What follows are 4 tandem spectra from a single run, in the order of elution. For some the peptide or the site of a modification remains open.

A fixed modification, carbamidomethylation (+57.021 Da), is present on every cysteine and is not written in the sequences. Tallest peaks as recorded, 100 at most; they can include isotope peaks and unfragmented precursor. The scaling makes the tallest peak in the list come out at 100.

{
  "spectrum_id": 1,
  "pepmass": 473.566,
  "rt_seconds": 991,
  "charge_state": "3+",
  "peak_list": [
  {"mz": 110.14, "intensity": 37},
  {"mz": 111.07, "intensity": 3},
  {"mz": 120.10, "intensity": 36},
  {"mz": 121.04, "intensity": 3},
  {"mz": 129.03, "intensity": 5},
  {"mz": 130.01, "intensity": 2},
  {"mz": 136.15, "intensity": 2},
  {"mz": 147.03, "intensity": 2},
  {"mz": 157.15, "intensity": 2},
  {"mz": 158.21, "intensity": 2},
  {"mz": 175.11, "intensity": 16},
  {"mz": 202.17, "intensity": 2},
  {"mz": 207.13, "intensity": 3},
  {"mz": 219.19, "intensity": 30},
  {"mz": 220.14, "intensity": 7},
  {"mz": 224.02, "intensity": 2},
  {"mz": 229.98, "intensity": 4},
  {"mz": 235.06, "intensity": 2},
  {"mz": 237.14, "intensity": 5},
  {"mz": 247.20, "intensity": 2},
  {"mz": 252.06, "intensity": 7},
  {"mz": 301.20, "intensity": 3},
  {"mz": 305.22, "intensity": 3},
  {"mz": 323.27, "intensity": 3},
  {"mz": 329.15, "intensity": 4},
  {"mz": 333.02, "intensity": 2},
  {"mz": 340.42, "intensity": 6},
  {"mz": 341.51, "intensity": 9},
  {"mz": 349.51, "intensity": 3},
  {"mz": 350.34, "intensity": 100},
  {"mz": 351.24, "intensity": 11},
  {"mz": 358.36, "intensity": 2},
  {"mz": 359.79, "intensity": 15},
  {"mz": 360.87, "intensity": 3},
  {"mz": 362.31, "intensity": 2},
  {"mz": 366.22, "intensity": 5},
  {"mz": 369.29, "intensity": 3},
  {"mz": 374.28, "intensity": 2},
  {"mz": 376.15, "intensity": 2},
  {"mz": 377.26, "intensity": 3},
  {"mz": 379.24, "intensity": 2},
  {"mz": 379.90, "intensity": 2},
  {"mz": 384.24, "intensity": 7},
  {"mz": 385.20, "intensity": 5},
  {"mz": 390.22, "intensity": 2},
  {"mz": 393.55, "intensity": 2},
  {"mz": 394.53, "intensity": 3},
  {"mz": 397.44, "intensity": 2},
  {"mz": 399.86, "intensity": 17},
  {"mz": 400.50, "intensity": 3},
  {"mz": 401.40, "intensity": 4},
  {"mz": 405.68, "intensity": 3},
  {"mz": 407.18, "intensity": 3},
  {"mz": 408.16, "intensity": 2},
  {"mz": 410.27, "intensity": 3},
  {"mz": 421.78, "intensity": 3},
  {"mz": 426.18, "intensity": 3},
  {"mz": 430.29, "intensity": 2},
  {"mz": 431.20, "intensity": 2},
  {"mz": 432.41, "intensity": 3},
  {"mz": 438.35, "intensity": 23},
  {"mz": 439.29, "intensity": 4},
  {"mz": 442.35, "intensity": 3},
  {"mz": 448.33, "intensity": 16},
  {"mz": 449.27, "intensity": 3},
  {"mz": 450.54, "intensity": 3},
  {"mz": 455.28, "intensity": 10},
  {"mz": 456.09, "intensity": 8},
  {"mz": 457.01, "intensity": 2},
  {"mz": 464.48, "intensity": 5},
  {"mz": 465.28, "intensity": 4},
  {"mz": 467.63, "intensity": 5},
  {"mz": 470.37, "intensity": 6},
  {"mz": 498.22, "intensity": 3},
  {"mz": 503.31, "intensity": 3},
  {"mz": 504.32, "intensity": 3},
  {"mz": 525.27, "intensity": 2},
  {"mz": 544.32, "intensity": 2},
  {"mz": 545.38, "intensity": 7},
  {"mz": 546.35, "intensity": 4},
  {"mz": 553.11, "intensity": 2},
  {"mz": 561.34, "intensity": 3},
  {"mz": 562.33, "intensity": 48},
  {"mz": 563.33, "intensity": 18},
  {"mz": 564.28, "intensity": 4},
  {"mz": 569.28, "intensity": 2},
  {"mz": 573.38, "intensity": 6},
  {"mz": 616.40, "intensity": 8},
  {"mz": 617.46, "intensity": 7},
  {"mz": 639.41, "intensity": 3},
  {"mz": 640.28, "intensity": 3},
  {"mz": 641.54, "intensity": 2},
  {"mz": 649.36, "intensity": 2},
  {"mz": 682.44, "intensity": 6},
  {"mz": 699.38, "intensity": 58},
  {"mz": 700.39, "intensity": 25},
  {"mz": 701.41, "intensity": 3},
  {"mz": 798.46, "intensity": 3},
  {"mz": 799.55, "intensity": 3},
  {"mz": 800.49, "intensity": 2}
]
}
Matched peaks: nothing assigned
Suggested sequence: none found

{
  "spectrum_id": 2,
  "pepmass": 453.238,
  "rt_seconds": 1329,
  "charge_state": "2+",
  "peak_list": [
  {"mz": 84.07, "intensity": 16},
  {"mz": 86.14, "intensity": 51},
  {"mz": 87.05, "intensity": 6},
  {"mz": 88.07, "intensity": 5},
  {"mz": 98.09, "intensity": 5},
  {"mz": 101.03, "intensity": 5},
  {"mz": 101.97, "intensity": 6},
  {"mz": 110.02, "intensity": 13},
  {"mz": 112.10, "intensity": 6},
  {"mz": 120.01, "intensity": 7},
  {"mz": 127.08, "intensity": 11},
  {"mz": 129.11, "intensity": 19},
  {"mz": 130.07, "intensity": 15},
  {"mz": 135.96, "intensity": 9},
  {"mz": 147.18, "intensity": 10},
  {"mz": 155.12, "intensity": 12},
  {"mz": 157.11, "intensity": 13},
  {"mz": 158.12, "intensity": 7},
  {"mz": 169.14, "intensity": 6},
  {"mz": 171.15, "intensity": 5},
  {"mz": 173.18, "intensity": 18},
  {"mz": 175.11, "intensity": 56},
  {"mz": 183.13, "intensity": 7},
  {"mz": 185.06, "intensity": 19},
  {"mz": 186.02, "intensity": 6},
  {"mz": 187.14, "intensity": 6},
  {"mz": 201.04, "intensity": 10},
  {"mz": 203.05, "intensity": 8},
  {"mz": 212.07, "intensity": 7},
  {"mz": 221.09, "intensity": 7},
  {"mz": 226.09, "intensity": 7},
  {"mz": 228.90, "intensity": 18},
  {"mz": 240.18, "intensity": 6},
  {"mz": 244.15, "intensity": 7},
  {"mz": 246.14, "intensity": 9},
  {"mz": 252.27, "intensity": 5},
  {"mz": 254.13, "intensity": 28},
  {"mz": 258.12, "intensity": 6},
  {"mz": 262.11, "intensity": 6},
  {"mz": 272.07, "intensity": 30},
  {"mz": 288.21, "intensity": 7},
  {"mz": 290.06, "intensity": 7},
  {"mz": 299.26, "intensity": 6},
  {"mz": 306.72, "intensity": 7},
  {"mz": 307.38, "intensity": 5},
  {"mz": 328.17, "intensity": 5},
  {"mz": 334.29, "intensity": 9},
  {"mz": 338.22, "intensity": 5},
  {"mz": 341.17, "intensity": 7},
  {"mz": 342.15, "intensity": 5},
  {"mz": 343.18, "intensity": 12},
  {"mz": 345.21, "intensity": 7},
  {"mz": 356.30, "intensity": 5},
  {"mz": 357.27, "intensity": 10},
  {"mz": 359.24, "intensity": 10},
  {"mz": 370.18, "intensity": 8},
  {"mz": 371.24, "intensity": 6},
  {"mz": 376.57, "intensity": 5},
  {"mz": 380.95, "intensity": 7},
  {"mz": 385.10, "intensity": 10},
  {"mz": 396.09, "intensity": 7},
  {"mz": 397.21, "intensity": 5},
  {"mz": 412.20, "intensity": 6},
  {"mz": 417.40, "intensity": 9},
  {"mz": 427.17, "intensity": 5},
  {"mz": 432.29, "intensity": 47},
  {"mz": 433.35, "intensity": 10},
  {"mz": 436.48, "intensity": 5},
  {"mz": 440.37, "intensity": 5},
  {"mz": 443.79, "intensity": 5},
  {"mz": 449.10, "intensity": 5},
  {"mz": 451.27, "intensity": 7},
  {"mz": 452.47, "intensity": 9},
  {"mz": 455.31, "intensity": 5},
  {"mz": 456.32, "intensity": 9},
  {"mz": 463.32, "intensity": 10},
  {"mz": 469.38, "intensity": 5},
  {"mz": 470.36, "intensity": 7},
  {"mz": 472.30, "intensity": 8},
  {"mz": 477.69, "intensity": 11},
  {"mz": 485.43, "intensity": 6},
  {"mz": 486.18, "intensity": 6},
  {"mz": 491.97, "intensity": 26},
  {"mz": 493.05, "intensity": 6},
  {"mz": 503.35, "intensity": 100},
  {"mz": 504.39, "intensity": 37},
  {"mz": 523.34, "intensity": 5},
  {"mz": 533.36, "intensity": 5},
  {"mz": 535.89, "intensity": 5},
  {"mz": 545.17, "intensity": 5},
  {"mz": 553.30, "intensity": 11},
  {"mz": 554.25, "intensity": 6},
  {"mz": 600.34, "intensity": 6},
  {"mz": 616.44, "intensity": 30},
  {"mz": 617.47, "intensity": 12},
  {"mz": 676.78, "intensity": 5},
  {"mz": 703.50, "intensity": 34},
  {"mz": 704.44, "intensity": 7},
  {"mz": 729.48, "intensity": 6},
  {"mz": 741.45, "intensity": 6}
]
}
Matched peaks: immonium L/I (86.14); y1-H2O+ (157.11); a2+ or y1+ (175.11); b2-H2O+ (185.06); b2+ (203.05); y2+ (246.14); a3+ (262.11); b3-H2O+ (272.07); b3+ (290.06); y3+ (345.21); y4+ (432.29); y4+ iso1 (433.35); b5-H2O+ (456.32); y5+ (503.35); y5+ iso1 (504.39); y6+ (616.44); y6+ iso1 (617.47); y7+ (703.50); y7+ iso1 (704.44)
Suggested sequence: DSSLASVAR
Reliability: confident
Calculated monoisotopic mass: 904.4614 Da
Backbone bonds with an ion: 6 of 8
Protein's organism: Toxoplasma gondii
Residues whose order the peaks leave open: D1-S2, A8-R9

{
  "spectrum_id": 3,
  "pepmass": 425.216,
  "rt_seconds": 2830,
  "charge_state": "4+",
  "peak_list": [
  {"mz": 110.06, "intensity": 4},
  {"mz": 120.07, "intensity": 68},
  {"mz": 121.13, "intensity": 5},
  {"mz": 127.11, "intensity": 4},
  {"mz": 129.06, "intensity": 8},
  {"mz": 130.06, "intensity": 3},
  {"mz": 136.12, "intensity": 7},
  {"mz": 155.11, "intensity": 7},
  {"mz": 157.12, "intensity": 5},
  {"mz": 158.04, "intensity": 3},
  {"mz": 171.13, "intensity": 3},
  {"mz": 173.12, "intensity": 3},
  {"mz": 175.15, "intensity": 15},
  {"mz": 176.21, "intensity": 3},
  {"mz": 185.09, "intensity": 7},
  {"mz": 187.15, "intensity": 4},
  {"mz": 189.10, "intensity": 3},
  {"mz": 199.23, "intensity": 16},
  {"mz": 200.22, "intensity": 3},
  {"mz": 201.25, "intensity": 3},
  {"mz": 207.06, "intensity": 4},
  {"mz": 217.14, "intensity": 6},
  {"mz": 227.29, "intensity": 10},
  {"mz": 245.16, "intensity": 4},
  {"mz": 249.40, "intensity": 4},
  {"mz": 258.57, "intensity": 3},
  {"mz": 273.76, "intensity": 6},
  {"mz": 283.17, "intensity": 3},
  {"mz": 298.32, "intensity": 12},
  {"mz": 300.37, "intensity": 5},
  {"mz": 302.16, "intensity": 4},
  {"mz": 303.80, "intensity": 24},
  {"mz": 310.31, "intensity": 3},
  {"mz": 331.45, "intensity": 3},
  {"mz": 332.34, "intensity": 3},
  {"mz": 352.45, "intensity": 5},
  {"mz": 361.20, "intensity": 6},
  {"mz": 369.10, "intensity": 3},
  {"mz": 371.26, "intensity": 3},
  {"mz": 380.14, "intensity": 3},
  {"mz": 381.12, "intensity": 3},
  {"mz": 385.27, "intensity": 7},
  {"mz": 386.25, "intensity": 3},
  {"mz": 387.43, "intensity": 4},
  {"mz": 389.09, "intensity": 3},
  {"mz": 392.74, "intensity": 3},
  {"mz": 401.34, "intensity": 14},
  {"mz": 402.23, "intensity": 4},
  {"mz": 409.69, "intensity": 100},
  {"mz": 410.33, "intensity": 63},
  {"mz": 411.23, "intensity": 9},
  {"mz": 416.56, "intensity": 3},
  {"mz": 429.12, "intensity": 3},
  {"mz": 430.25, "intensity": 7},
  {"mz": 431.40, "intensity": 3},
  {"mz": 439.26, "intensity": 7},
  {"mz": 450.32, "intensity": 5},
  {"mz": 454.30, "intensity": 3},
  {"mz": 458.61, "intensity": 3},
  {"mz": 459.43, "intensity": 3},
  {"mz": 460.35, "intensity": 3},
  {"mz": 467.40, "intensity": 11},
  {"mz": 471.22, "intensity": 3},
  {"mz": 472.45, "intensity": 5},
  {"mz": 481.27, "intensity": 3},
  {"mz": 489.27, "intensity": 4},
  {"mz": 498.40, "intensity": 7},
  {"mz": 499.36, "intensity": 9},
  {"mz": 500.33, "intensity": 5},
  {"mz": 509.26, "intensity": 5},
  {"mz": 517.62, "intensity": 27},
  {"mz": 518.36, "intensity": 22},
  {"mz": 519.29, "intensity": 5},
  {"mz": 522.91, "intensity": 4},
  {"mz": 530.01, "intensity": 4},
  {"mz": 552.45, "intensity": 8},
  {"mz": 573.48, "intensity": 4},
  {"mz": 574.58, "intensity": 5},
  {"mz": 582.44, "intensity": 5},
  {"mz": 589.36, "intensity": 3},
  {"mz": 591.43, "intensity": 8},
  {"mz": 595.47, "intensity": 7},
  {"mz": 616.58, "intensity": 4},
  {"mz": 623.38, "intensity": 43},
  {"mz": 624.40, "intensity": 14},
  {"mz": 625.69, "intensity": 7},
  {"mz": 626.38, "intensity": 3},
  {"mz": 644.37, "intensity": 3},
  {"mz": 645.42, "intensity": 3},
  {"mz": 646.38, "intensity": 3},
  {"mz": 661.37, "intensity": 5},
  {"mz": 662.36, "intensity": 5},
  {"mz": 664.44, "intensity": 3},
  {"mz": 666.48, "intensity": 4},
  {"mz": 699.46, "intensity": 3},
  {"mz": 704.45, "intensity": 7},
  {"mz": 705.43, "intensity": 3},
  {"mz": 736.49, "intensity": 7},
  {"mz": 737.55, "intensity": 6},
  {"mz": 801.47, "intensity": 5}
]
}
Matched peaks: immonium F (120.07); y1+ (175.15); b3+ (283.17); y4++ (303.80); y6++ (409.69); b4+ (430.25); y3+ (450.32); y7++ (467.40); y8++ (517.62); b6+ (664.44)
Suggested sequence: KGPFSFTDPDRFQR
Reliability: confident
Calculated monoisotopic mass: 1696.8322 Da
Backbone bonds with an ion: 8 of 13
Protein's organism: Toxoplasma gondii
Residues whose order the peaks leave open: K1-P3, S5-F6, P9-D10, F12-Q13

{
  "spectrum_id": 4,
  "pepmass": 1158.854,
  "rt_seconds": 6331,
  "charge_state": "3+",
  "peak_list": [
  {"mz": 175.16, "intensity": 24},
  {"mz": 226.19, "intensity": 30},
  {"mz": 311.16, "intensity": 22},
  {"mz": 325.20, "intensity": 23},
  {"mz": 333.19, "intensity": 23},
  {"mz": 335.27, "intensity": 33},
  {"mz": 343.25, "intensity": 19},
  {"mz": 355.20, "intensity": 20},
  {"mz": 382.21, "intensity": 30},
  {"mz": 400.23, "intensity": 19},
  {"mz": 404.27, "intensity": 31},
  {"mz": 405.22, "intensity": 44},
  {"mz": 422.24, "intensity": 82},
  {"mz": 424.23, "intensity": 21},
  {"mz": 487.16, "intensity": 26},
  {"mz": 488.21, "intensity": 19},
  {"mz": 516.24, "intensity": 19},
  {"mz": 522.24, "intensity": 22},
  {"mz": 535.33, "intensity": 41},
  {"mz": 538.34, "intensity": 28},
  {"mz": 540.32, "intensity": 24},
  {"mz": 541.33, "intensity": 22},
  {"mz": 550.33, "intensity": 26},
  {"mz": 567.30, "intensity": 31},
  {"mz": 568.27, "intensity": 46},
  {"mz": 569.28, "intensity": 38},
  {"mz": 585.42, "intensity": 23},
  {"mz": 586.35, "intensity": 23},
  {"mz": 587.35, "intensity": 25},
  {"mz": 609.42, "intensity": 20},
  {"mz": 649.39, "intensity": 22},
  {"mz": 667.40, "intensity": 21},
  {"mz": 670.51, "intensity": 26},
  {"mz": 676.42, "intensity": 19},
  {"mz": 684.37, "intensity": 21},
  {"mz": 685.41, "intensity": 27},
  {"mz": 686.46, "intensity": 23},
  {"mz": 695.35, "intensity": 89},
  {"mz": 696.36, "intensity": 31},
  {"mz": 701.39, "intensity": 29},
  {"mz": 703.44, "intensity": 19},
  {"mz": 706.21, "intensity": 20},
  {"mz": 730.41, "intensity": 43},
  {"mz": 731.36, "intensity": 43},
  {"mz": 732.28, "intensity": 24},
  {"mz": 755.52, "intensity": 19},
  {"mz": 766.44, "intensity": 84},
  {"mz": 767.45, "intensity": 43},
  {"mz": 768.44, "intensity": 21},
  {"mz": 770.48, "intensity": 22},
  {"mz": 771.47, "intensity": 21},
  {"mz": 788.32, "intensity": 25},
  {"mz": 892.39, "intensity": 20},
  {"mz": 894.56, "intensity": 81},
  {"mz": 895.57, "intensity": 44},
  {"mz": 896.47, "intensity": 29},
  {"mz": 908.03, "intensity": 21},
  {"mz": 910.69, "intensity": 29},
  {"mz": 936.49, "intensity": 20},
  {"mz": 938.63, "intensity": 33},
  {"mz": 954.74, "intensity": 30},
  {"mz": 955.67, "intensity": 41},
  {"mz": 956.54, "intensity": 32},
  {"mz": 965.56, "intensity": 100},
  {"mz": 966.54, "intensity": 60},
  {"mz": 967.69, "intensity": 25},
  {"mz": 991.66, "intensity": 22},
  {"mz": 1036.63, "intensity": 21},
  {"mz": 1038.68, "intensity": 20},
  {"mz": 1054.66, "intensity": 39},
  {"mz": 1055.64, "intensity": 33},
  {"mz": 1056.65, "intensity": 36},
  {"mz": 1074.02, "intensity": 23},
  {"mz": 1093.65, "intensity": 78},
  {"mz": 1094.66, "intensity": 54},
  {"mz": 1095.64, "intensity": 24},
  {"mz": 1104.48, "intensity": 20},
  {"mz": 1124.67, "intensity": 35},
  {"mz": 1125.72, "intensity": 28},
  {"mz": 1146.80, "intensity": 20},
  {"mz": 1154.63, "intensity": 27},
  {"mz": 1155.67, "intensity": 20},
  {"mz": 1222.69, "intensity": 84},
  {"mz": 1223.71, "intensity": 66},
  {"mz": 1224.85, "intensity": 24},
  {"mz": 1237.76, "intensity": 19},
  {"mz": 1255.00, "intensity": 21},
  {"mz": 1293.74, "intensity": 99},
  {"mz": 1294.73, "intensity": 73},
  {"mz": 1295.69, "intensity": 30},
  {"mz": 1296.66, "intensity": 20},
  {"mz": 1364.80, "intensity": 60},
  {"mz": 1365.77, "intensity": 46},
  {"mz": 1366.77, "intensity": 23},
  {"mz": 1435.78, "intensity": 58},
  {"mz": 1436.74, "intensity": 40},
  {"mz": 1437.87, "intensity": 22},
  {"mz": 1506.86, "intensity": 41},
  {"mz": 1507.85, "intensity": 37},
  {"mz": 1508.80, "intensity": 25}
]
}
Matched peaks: nothing assigned
Suggested sequence: no reliable match

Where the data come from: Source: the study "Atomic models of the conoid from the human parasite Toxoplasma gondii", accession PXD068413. Source species: Toxoplasma gondii. The proteins had been digested by trypsin. The mass spectrometer was Orbitrap Eclipse. Fragment masses are of low resolution, good to about 0.5 m/z.